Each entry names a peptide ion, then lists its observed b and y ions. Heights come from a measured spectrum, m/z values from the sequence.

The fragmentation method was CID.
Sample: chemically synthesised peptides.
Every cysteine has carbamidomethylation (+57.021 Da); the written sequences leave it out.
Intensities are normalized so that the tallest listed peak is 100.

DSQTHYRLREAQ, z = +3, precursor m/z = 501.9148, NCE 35
[147.076,1] = y1+;
[203.066,8] = b2+;
[331.125,1] = b3+;
[386.725,10] = y6++;
[432.173,4] = b4+;
[444.702,6] = b7++;
[468.257,50] = y7++;
[536.786,53] = y8++;
[569.231,7] = b5+;
[579.294,21] = b9++;
[587.310,100] = y9++;
[616.341,4] = y5+;
[643.815,22] = b10++;
[651.339,74] = y10++;
[679.334,44] = b11++;
[694.855,7] = y11++;
[732.295,1] = b6+

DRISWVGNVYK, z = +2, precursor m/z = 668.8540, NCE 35
[272.135,3] = b2+;
[310.176,18] = y2+;
[385.219,1] = b3+;
[409.245,4] = y3+;
[464.735,2] = b8++;
[472.251,3] = b4+;
[514.270,7] = b9++;
[523.287,2] = y4+;
[580.309,14] = y5+;
[611.341,100] = y10++;
[658.331,8] = b5+;
[679.377,5] = y6+;
[757.399,20] = b6+;
[814.421,7] = b7+;
[865.457,3] = y7+;
[928.464,20] = b8+;
[952.489,6] = y8+;
[1027.532,46] = b9+;
[1065.573,6] = y9+;
[1190.595,22] = b10+

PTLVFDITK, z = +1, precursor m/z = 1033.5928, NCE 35
[312.192,5] = b3+;
[361.245,6] = y3+;
[411.260,24] = b4+;
[476.271,18] = y4+;
[558.329,27] = b5+;
[623.340,43] = y5+;
[673.356,100] = b6+;
[722.408,25] = y6+;
[786.440,38] = b7+;
[835.492,14] = y7+;
[887.487,20] = b8+;
[936.540,5] = y8+

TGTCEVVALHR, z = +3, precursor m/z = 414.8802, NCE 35
[156.593,5] = y2++;
[159.076,11] = b2+;
[175.119,20] = y1+;
[213.135,16] = y3++;
[248.653,30] = y4++;
[260.124,9] = b3+;
[298.187,30] = y5++;
[312.178,34] = y2+;
[347.722,14] = y6++;
[425.262,41] = y3+;
[492.258,36] = y8++;
[496.299,75] = y4+;
[534.761,11] = b10++;
[542.782,100] = y9++;
[549.197,11] = b5+;
[571.293,84] = y10++;
[595.367,27] = y5+;
[648.266,20] = b6+;
[694.436,2] = y6+;
[747.334,7] = b7+;
[818.371,2] = b8+